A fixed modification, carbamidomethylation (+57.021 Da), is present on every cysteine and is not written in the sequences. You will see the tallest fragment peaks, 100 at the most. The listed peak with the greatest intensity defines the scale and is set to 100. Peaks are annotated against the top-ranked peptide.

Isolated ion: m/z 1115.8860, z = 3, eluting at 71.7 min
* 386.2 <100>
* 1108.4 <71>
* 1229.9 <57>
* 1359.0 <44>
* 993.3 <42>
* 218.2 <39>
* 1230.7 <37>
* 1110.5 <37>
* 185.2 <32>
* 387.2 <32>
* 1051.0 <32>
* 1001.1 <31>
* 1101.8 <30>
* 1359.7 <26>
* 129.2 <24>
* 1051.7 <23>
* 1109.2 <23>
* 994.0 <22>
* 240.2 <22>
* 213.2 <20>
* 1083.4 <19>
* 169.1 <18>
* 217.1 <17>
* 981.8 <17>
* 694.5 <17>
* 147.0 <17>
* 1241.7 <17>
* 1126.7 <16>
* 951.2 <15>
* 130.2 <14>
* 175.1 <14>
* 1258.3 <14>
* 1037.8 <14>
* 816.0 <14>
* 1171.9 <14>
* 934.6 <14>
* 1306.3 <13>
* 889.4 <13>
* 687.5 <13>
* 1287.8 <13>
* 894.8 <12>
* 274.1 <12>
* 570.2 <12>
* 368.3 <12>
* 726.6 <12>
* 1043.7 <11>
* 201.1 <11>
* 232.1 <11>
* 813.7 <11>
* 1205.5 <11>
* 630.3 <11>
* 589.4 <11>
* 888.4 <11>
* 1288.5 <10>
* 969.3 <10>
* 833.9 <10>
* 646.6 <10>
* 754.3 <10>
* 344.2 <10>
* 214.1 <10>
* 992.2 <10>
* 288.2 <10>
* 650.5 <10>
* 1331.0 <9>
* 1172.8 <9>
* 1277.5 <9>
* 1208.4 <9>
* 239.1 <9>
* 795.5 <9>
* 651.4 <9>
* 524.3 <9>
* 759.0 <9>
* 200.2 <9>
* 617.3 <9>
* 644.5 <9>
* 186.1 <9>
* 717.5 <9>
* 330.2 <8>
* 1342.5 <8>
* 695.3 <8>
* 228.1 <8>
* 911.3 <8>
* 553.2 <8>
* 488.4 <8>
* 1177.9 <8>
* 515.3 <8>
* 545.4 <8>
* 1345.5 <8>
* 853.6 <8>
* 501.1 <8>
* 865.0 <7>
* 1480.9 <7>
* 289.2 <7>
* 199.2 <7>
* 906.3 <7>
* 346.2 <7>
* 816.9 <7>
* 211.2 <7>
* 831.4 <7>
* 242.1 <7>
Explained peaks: none made
Ranked matches: none found
Neutral mass: 3344.636 Da

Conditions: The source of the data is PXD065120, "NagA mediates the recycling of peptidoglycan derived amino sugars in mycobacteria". The sample is from Mycolicibacterium smegmatis. The sample: material: whole cells; medium: Middlebrook 7H9; time: mid-exponential phase (OD600 0.8); genotype: wild type. Enzyme used for proteolysis: trypsin. Acquisition was done on Orbitrap Fusion. Fragment masses are of low resolution, good to about 0.5 m/z.